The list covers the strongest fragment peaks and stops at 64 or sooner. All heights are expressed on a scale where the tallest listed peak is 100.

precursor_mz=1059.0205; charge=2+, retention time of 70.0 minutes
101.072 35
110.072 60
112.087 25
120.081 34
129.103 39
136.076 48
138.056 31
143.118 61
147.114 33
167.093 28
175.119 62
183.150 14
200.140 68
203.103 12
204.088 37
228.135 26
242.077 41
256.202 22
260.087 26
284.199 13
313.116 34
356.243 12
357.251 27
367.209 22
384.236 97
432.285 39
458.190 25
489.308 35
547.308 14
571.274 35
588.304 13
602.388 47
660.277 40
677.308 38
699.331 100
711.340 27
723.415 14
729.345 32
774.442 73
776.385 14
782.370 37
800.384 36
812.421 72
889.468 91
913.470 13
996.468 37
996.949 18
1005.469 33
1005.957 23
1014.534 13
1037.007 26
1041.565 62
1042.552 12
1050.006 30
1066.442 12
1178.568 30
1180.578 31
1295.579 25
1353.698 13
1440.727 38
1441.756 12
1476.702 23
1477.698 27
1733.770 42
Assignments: 101.072 a1+, 112.087 R-NH3 immonium, 175.119 y1+, 200.140 a2+, 228.135 b2+, 356.243 a3+, 367.209 b3-NH3+, 384.236 b3+, 660.277 y6-NH3+, 677.308 y6+, 723.415 b6+, 1050.006 precursor-H2O++, 1066.442 y10+, 1353.698 b12+, 1440.727 b13+
Possible sequences:
1. (cam)-AVRPIEVTQAC(cam)ASPGTSC(cam)R [less likely]
Neutral mass: 2116.026 Da

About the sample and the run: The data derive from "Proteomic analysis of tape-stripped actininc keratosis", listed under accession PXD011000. Species of origin: Homo sapiens. Tape-stripped stratum corneum; RapiGest extraction with sonication and heating, TCEP reduction, iodoacetamide alkylation, trypsin digestion, Oasis HLB desalting; label-free LC-MS/MS on Q Exactive. Digestion enzyme: trypsin. Mass spectrometer: Q Exactive. Fragmentation method: HCD.